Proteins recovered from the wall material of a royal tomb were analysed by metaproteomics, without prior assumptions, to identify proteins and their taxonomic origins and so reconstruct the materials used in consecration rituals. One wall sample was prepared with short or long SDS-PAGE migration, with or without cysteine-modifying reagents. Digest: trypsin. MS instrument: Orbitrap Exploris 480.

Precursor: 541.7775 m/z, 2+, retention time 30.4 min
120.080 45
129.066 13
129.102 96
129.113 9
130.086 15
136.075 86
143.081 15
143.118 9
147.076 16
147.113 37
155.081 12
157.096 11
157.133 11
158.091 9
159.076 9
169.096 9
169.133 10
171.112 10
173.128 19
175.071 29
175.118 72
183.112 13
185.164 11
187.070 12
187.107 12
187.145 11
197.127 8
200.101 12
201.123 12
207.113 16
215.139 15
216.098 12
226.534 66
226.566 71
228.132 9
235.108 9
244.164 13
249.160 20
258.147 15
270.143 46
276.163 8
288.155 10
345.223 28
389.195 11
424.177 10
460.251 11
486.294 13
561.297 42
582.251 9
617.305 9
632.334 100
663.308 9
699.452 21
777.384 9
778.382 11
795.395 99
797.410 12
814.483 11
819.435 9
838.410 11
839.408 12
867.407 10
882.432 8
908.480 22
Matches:
#1 SSLYATDVAR (confident)
Modified residues: none
Intensity explained: 48%
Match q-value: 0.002
Order taken from the database: V8-A9
Identified fragments: imm(R) at 129.113 | imm(Y) at 136.075 | internal-VA-28 at 143.118 | a2 at 147.076 | y1-17 at 158.091 | internal-VA at 171.112 | internal-SL-28 at 173.128 | b2 at 175.071 | y1 at 175.118 | internal-SL-18 at 183.112 | internal-SL at 201.123 | internal-YA-28 at 207.113 | internal-YA at 235.108 | b3-18 at 270.143 | b3 at 288.155 | y3 at 345.223 | y7-18^2 at 389.195 | y4 at 460.251 | y5 at 561.297 | y6 at 632.334 | y7-18 at 777.384 | y7 at 795.395 | y8 at 908.480